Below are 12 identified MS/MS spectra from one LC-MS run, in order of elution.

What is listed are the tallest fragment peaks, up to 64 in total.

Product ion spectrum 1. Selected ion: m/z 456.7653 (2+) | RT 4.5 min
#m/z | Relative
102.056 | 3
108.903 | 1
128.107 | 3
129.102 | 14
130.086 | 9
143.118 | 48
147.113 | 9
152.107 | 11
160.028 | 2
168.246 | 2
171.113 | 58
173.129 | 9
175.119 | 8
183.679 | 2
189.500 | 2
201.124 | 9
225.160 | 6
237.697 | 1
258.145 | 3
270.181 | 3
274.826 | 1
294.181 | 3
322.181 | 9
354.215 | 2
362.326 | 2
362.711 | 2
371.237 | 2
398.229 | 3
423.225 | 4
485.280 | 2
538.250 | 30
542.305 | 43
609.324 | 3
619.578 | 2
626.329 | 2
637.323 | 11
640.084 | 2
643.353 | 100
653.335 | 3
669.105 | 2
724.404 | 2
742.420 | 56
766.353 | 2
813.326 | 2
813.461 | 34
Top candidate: VAVTGNK[+68.0262]R
ID confidence: 99%
Identified fragments: [(143.118, "a2+"), (171.113, "b2+"), (173.129, "VT-CO internal"), (175.119, "y1+"), (201.124, "VT internal"), (258.145, "VTG internal"), (270.181, "b3+"), (322.181, "y5++"), (354.215, "y2-NH3+"), (362.711, "y6-H2O++"), (371.237, "y2+"), (398.229, "y7-H2O++"), (485.280, "y3+"), (542.305, "y4+"), (626.329, "y5-NH3+"), (643.353, "y5+"), (724.404, "y6-H2O+"), (742.420, "y6+"), (813.461, "y7+")]

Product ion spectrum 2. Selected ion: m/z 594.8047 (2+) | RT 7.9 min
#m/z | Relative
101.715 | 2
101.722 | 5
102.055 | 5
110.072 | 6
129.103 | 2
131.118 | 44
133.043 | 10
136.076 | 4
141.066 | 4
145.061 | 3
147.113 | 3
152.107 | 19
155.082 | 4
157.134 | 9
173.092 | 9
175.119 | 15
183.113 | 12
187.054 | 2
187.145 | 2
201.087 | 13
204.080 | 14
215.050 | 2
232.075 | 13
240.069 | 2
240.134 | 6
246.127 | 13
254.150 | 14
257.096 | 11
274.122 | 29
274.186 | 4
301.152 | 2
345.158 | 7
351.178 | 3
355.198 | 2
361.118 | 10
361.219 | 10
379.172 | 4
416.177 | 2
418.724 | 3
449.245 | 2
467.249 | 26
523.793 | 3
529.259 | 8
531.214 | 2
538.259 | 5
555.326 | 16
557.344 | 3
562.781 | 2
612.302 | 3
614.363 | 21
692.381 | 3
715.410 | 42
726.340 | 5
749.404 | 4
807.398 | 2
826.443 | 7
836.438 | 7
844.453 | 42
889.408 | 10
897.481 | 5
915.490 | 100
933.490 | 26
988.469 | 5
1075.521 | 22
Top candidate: IC[+57.0215]AETGK[+68.0262]SVR
ID confidence: 99%
Identified fragments: [(102.055, "imm. E"), (133.043, "imm. C(cam)"), (173.092, "AE-CO internal"), (175.119, "y1+"), (201.087, "AE internal"), (204.080, "C[+57.0215]A-CO internal"), (232.075, "C[+57.0215]A internal"), (246.127, "a2+"), (254.150, "GK[+68.0262] internal"), (274.122, "b2+"), (274.186, "y2+"), (345.158, "b3+"), (355.198, "TGK[+68.0262] internal"), (361.118, "C[+57.0215]AE internal"), (361.219, "y3+"), (449.245, "y8-H2O++"), (529.259, "y9-H2O++"), (538.259, "y9++"), (557.344, "y4+"), (614.363, "y5+"), (715.410, "y6+"), (826.443, "y7-H2O+"), (844.453, "y7+"), (897.481, "y8-H2O+"), (915.490, "y8+"), (1075.521, "y9+")]

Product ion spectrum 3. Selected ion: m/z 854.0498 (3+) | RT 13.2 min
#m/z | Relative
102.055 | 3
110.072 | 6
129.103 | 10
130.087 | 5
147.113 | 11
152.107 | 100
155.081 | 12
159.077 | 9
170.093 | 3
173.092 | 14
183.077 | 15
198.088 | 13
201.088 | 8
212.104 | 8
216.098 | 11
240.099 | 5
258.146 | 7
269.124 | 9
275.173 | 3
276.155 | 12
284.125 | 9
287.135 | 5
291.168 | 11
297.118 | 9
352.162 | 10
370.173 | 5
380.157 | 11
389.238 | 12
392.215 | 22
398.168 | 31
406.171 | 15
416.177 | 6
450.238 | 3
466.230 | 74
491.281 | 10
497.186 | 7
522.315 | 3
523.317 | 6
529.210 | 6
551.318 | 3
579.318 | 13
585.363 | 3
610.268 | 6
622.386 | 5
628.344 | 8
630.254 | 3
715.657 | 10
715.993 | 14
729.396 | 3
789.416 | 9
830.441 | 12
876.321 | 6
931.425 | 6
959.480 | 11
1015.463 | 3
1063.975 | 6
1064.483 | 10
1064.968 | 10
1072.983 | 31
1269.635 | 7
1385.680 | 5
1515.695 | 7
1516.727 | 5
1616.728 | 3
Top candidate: EAGGTPGENMTMDNK[+68.0262]ETTHVTGSK
ID confidence: 99%
Identified fragments: [(102.055, "a1+"), (110.072, "imm. H"), (129.103, "y1-H2O+"), (130.087, "y1-NH3+"), (147.113, "y1+"), (173.092, "a2+"), (183.077, "b2-H2O+"), (198.088, "GGT-H2O internal"), (201.088, "b2+"), (216.098, "GGT internal"), (240.099, "b3-H2O+"), (258.146, "VTG internal"), (284.125, "PGE internal"), (287.135, "AGGT internal"), (291.168, "y3+"), (297.118, "b4-H2O+"), (392.215, "y4+"), (398.168, "b5-H2O+"), (416.177, "b5+"), (491.281, "y5+"), (529.210, "PGENM internal"), (628.344, "y6+"), (630.254, "PGENMT internal"), (729.396, "y7+"), (830.441, "y8+"), (931.425, "y16++"), (959.480, "y9+"), (1015.463, "y18-H2O++"), (1063.975, "y19-H2O++"), (1064.483, "y19-NH3++"), (1072.983, "y19++"), (1269.635, "y11+"), (1515.695, "y13+"), (1616.728, "y14+")]

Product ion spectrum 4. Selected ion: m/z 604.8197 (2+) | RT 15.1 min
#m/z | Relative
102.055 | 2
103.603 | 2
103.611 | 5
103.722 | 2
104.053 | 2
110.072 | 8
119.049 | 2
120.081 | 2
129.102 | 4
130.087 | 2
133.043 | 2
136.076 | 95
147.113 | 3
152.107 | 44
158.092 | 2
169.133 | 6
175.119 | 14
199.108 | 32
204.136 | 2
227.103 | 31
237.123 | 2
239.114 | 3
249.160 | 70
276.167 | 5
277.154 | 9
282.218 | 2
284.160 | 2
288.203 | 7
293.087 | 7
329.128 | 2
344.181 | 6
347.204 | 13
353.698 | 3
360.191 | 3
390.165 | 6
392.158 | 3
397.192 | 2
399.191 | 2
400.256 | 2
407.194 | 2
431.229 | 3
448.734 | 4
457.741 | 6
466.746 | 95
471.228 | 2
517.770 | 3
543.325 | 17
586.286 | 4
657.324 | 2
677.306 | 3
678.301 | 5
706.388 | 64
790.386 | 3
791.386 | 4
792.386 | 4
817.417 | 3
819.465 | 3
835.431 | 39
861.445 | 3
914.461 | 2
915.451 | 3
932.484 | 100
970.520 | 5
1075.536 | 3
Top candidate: YLPEYK[+68.0262]ATR
ID confidence: 99%
Identified fragments: [(102.055, "imm. E"), (136.076, "imm. Y"), (158.092, "y1-NH3+"), (175.119, "y1+"), (199.108, "PE-CO internal"), (227.103, "PE internal"), (249.160, "a2+"), (276.167, "y2+"), (277.154, "b2+"), (347.204, "y3+"), (353.698, "y5++"), (360.191, "YK[+68.0262] internal"), (390.165, "PEY internal"), (431.229, "YK[+68.0262]A internal"), (457.741, "y7-H2O++"), (466.746, "y7++"), (543.325, "y4+"), (586.286, "PEYK[+68.0262] internal"), (657.324, "PEYK[+68.0262]A internal"), (706.388, "y5+"), (817.417, "y6-H2O+"), (835.431, "y6+"), (932.484, "y7+")]

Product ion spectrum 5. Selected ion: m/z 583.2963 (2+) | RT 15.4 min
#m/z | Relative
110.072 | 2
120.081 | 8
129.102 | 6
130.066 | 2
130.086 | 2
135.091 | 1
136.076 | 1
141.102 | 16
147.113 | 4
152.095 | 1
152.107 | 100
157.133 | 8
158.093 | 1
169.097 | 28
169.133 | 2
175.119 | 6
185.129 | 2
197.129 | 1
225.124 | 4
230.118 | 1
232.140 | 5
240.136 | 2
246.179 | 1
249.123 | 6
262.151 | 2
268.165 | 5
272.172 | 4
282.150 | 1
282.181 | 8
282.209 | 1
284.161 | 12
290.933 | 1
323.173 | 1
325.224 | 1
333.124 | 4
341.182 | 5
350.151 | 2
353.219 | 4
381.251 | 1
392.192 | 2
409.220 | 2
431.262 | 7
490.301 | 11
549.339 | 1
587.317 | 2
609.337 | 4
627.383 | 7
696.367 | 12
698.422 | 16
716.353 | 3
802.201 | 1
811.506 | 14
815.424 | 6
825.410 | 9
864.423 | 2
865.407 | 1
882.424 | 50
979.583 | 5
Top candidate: SK[+68.0262]GESSLFSR
ID confidence: 99%
Identified fragments: [(120.081, "imm. F"), (158.093, "y1-NH3+"), (175.119, "y1+"), (262.151, "y2+"), (284.161, "b2+"), (323.173, "b3-H2O+"), (341.182, "b3+"), (392.192, "y3-NH3+"), (409.220, "y3+"), (609.337, "y5+"), (696.367, "y6+"), (825.410, "y7+"), (864.423, "y8-H2O+"), (865.407, "y8-NH3+"), (882.424, "y8+")]

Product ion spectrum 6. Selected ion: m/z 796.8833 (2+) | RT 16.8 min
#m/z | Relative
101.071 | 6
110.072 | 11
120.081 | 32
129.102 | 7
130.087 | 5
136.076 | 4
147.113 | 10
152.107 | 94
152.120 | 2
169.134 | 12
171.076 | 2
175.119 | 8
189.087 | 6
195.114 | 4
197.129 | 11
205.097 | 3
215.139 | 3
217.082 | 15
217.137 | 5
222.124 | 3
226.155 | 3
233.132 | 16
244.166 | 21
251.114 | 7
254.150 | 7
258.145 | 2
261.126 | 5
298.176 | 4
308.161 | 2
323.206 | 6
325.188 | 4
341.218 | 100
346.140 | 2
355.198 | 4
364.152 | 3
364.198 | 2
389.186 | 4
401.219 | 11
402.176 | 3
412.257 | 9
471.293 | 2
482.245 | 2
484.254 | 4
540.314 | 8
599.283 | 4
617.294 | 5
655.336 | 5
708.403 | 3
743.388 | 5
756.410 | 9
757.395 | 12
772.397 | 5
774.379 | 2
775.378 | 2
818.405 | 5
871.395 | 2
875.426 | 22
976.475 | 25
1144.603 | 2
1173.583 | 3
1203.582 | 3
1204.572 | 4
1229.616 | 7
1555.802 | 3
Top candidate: TDFGK[+68.0262]TGYDGAAPPK
ID confidence: 99%
Identified fragments: [(120.081, "imm. F"), (129.102, "y1-H2O+"), (130.087, "y1-NH3+"), (136.076, "imm. Y"), (147.113, "y1+"), (189.087, "a2+"), (195.114, "PP internal"), (205.097, "FG internal"), (217.082, "b2+"), (226.155, "y2-H2O+"), (244.166, "y2+"), (254.150, "GK[+68.0262] internal"), (298.176, "K[+68.0262]T internal"), (323.206, "y3-H2O+"), (341.218, "y3+"), (346.140, "b3-H2O+"), (355.198, "GK[+68.0262]T internal"), (364.152, "b3+"), (401.219, "FGK[+68.0262] internal"), (412.257, "y4+"), (540.314, "y6+"), (599.283, "b5-H2O+"), (617.294, "b5+"), (655.336, "y7+"), (818.405, "y8+"), (875.426, "y9+"), (976.475, "y10+"), (1229.616, "y12+")]

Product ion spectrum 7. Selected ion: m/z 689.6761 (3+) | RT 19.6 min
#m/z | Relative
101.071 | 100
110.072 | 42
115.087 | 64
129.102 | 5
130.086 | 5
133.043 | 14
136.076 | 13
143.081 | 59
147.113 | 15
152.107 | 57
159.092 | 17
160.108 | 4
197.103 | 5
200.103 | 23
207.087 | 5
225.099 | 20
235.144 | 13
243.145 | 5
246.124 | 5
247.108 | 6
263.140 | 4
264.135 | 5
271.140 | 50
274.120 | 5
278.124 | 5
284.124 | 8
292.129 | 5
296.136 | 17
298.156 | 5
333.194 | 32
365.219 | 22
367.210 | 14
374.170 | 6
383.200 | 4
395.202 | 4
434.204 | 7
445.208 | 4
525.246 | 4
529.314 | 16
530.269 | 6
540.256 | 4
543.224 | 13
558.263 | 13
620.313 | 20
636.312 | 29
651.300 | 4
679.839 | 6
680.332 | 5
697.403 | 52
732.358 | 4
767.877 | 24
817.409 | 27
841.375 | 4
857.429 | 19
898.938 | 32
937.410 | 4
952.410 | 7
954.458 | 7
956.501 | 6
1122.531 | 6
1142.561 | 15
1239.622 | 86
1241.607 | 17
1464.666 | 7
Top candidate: AAQYVASHPGEVC[+57.0215]PAK[+68.0262]WK
ID confidence: 99%
Identified fragments: [(101.071, "imm. Q"), (110.072, "imm. H"), (115.087, "a2+"), (129.102, "y1-H2O+"), (130.086, "y1-NH3+"), (133.043, "imm. C(cam)"), (136.076, "imm. Y"), (143.081, "b2+"), (147.113, "y1+"), (159.092, "imm. W"), (197.103, "SH-CO internal"), (200.103, "AQ internal"), (207.087, "SH-H2O internal"), (225.099, "SH internal"), (235.144, "YV-CO internal"), (243.145, "a3+"), (263.140, "YV internal"), (264.135, "QY-CO internal"), (271.140, "b3+"), (278.124, "ASH-H2O internal"), (284.124, "PGE internal"), (292.129, "QY internal"), (296.136, "ASH internal"), (333.194, "y2+"), (365.219, "PAK[+68.0262] internal"), (395.202, "VASH internal"), (434.204, "b4+"), (525.246, "C[+57.0215]PAK[+68.0262] internal"), (529.314, "y3+"), (543.224, "PGEVC[+57.0215] internal"), (620.313, "y10++"), (679.839, "y11-H2O++"), (680.332, "y11-NH3++"), (697.403, "y5+"), (732.358, "y12++"), (767.877, "y13++"), (817.409, "y14++"), (857.429, "y6+"), (898.938, "y15++"), (954.458, "y16-NH3++"), (956.501, "y7+"), (1142.561, "y9+"), (1239.622, "y10+")]

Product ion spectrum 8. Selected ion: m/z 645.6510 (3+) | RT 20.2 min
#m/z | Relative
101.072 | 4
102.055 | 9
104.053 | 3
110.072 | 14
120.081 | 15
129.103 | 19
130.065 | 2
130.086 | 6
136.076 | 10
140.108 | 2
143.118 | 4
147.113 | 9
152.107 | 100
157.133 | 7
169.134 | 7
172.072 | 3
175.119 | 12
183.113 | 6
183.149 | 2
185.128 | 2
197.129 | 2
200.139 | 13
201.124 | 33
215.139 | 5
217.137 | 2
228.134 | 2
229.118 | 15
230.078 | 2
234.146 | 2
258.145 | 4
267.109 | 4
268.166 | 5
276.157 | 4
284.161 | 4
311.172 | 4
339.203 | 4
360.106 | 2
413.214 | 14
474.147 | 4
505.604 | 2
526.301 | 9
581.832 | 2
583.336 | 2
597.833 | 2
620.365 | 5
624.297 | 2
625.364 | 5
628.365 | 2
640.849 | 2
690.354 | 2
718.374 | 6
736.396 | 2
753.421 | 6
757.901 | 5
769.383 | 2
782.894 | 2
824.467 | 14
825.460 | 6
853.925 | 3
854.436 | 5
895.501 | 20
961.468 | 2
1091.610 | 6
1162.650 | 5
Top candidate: VENDEDAAK[+68.0262]AAQVLHEK
ID confidence: 99%
Identified fragments: [(101.072, "imm. Q"), (102.055, "imm. E"), (110.072, "imm. H"), (129.103, "y1-H2O+"), (130.086, "y1-NH3+"), (147.113, "y1+"), (201.124, "a2+"), (229.118, "b2+"), (258.145, "y2-H2O+"), (276.157, "y2+"), (339.203, "AAK[+68.0262] internal"), (360.106, "DED internal"), (413.214, "y3+"), (474.147, "NDED internal"), (526.301, "y4+"), (581.832, "y10++"), (625.364, "y5+"), (736.396, "y6-NH3+"), (753.421, "y6+"), (824.467, "y7+"), (853.925, "y15++"), (895.501, "y8+"), (1091.610, "y9+"), (1162.650, "y10+")]

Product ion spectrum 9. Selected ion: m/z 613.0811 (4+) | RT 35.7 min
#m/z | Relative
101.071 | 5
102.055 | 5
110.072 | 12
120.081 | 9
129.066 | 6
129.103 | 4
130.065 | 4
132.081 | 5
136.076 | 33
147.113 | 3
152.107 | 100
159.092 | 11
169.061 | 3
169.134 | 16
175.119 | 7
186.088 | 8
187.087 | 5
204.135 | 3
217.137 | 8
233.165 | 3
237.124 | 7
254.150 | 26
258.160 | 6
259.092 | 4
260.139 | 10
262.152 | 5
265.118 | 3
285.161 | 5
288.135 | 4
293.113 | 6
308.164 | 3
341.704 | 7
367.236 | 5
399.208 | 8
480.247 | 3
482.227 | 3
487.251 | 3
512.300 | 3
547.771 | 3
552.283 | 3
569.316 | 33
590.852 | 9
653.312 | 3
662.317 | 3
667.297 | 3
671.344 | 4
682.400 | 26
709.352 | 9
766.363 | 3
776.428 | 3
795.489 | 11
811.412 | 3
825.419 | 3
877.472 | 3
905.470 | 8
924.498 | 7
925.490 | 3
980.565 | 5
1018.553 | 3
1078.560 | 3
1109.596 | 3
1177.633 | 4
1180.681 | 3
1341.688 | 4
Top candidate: GK[+68.0262]LFLGHGAEVYEGQIIGIHSR
ID confidence: 99%
Identified fragments: [(101.071, "imm. Q"), (102.055, "imm. E"), (110.072, "imm. H"), (120.081, "imm. F"), (129.066, "GA internal"), (136.076, "imm. Y"), (175.119, "y1+"), (186.088, "GQ internal"), (237.124, "b2-NH3+"), (254.150, "b2+"), (262.152, "y2+"), (265.118, "YE-CO internal"), (285.161, "y5++"), (293.113, "YE internal"), (341.704, "y6++"), (367.236, "b3+"), (399.208, "y3+"), (512.300, "y4+"), (552.283, "b15+++"), (569.316, "y5+"), (682.400, "y6+"), (795.489, "y7+"), (980.565, "y9+"), (1078.560, "b10+"), (1109.596, "y10+"), (1177.633, "b11+")]

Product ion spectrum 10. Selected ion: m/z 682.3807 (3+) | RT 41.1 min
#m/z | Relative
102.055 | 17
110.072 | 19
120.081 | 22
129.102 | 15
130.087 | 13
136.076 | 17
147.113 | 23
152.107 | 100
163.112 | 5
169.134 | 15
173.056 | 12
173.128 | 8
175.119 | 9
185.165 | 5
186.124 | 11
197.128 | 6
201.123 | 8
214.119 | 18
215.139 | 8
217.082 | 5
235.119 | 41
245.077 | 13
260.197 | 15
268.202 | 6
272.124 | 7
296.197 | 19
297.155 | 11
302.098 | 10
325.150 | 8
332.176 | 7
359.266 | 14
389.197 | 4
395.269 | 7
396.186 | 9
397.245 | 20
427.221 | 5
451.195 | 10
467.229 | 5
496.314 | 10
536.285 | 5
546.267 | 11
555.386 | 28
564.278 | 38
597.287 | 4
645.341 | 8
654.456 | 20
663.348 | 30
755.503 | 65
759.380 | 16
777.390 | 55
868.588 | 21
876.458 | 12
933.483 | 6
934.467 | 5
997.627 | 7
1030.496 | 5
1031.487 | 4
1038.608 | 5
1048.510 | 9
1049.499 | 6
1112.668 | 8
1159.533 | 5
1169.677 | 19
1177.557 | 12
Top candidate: HPSEIVNVGDEITVK[+68.0262]VLK
ID confidence: 99%
Identified fragments: [(102.055, "imm. E"), (110.072, "imm. H"), (129.102, "y1-H2O+"), (130.087, "y1-NH3+"), (147.113, "y1+"), (173.056, "GD internal"), (173.128, "TV-CO internal"), (186.124, "VN-CO internal"), (197.128, "IT-H2O internal"), (201.123, "TV internal"), (214.119, "VN internal"), (215.139, "IT internal"), (217.082, "SE internal"), (235.119, "b2+"), (245.077, "DE internal"), (260.197, "y2+"), (268.202, "VK[+68.0262]-CO internal"), (272.124, "VGD internal"), (296.197, "VK[+68.0262] internal"), (302.098, "GDE internal"), (332.176, "b6++"), (359.266, "y3+"), (389.197, "b7++"), (395.269, "VK[+68.0262]V internal"), (397.245, "TVK[+68.0262] internal"), (427.221, "PSEI internal"), (451.195, "b4+"), (496.314, "TVK[+68.0262]V internal"), (536.285, "a5+"), (546.267, "b5-H2O+"), (555.386, "y4+"), (564.278, "b5+"), (645.341, "b6-H2O+"), (654.456, "y5+"), (663.348, "b6+"), (755.503, "y6+"), (759.380, "b7-H2O+"), (777.390, "b7+"), (868.588, "y7+"), (876.458, "b8+"), (933.483, "b9+"), (997.627, "y8+"), (1030.496, "b10-H2O+"), (1031.487, "b10-NH3+"), (1048.510, "b10+"), (1112.668, "y9+"), (1159.533, "b11-H2O+"), (1169.677, "y10+"), (1177.557, "b11+")]

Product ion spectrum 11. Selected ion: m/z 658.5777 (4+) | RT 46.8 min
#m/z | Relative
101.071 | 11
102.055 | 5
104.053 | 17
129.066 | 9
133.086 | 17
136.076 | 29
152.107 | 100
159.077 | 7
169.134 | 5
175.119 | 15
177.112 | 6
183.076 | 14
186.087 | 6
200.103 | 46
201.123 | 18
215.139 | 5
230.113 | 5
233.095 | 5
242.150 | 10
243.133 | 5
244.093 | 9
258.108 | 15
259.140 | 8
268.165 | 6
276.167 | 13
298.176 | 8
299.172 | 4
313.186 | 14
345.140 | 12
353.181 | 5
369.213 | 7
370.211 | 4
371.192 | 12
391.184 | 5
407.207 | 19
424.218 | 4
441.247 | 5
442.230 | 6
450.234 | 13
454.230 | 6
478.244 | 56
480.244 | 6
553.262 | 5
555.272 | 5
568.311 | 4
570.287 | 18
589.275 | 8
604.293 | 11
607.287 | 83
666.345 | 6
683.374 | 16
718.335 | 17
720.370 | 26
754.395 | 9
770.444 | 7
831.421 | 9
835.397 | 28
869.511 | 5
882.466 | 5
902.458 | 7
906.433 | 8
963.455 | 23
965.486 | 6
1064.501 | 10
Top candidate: AQLQEIAQTK[+68.0262]AADMTGADIEAMTR
ID confidence: 99%
Identified fragments: [(101.071, "imm. Q"), (102.055, "imm. E"), (104.053, "imm. M"), (129.066, "GA internal"), (159.077, "TG internal"), (175.119, "y1+"), (183.076, "b2-NH3+"), (200.103, "b2+"), (215.139, "EI-CO internal"), (230.113, "QT internal"), (233.095, "MT internal"), (242.150, "QL internal"), (243.133, "EI internal"), (244.093, "GAD internal"), (258.108, "QE internal"), (259.140, "y2-NH3+"), (268.165, "K[+68.0262]A internal"), (276.167, "y2+"), (298.176, "TK[+68.0262] internal"), (313.186, "b3+"), (345.140, "TGAD internal"), (353.181, "LQE-H2O internal"), (369.213, "TK[+68.0262]A internal"), (370.211, "QLQ internal"), (371.192, "LQE internal"), (407.207, "y3+"), (424.218, "b4-NH3+"), (441.247, "b4+"), (442.230, "QEIA internal"), (454.230, "K[+68.0262]AAD internal"), (478.244, "y4+"), (553.262, "b5-NH3+"), (570.287, "b5+"), (589.275, "y5-H2O+"), (607.287, "y5+"), (666.345, "b6-NH3+"), (683.374, "b6+"), (720.370, "y6+"), (835.397, "y7+"), (882.466, "b8+"), (906.433, "y8+"), (963.455, "y9+"), (1064.501, "y10+")]

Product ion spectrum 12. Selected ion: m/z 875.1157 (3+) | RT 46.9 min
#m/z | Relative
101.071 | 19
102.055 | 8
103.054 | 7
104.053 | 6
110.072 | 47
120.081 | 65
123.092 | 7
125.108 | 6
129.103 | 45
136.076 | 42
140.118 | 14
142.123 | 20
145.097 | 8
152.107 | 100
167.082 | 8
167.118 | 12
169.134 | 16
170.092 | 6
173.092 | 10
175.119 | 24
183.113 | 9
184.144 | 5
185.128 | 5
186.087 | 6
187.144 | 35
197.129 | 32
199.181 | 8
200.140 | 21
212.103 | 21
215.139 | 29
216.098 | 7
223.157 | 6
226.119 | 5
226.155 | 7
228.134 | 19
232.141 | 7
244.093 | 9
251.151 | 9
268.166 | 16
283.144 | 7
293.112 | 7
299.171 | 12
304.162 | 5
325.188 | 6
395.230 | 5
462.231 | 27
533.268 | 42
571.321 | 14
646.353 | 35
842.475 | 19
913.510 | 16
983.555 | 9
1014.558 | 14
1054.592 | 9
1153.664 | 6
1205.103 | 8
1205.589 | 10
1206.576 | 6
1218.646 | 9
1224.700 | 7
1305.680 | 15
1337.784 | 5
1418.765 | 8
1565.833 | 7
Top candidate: LTADQTQYHFLSGFTAK[+68.0262]LAGTER
ID confidence: 90%
Identified fragments: [(101.071, "imm. Q"), (102.055, "imm. E"), (110.072, "imm. H"), (120.081, "imm. F"), (136.076, "imm. Y"), (145.097, "TA-CO internal"), (173.092, "TA internal"), (175.119, "y1+"), (185.128, "LA internal"), (187.144, "a2+"), (197.129, "b2-H2O+"), (215.139, "b2+"), (216.098, "DQ-CO internal"), (244.093, "DQ internal"), (268.166, "b3-H2O+"), (304.162, "y2+"), (462.231, "y4+"), (533.268, "y5+"), (646.353, "y6+"), (842.475, "y7+"), (913.510, "y8+"), (1014.558, "y9+"), (1205.103, "y21++"), (1218.646, "y11+"), (1305.680, "y12+"), (1418.765, "y13+"), (1565.833, "y14+")]

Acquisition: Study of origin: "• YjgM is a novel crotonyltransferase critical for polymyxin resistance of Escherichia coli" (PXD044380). The sample was taken from Escherichia coli. Recorded for this sample: material: whole-cell protein; genotype: wild type; extract: crotonyl-lysine peptide enrichment. Cleaved with trypsin. Acquired on Q Exactive with HCD.